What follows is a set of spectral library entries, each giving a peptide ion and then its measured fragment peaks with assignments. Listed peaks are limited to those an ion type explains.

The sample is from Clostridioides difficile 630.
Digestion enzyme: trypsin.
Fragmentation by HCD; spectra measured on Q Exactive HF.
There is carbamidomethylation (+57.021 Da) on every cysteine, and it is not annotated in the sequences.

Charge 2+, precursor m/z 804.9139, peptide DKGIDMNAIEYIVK
129.103; 100 y1-H2O
130.087; 52 y1-NH3
136.076; 90 imm Y
147.113; 67 y1
226.119; 44 b2-H2O
244.129; 12 b2
246.181; 43 y2
301.155; 12 b3
386.239; 20 a4
414.231; 14 b4
651.371; 15 y5
835.501; 13 y7
1080.573; 24 y9
1087.497; 22 b10
1195.600; 45 y10
1365.711; 44 y12
Reliability: 90%

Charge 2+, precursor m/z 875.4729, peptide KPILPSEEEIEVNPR
158.092; 1 y1-NH3
175.119; 14 y1
183.150; 9 internal PI-CO
209.128; 2 b2-NH3
211.144; 17 internal PI
226.155; 9 b2
272.171; 5 y2
321.229; 18 b3-H2O
324.229; 10 internal PIL
339.239; 18 b3
424.329; 1 a4
434.312; 3 b4-H2O
452.324; 47 b4
485.283; 8 y4
614.323; 2 y5
649.814; 6 y11^2
706.362; 3 y12^2
727.409; 3 y6
811.421; 2 y14^2
856.451; 1 y7
866.477; 10 prec-H2O^2
866.965; 11 prec-NH3^2
985.490; 2 y8
1201.566; 6 y10
1280.623; 2 y11-H2O
1298.624; 100 y11
1411.702; 18 y12
1524.792; 5 y13
1621.837; 7 y14
Reliability: 99%

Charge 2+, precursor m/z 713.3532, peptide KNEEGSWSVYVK
102.056; 6 imm E
129.103; 100 y1-H2O
130.086; 21 y1-NH3
136.076; 67 imm Y
147.113; 41 y1
159.092; 5 imm W
226.119; 12 b2-NH3
246.180; 22 y2
372.186; 5 b3
409.246; 32 y3
508.315; 4 y4
595.349; 6 y5
704.840; 12 prec-NH3^2
900.385; 6 b8-H2O
918.399; 4 b8
925.479; 17 y8
999.470; 4 b9-H2O
1017.468; 26 b9
1054.530; 12 y9
1162.534; 5 b10-H2O
1180.533; 14 b10
1183.568; 13 y10
1279.611; 4 b11
1280.600; 5 y11-NH3
1297.606; 25 y11
Reliability: 99%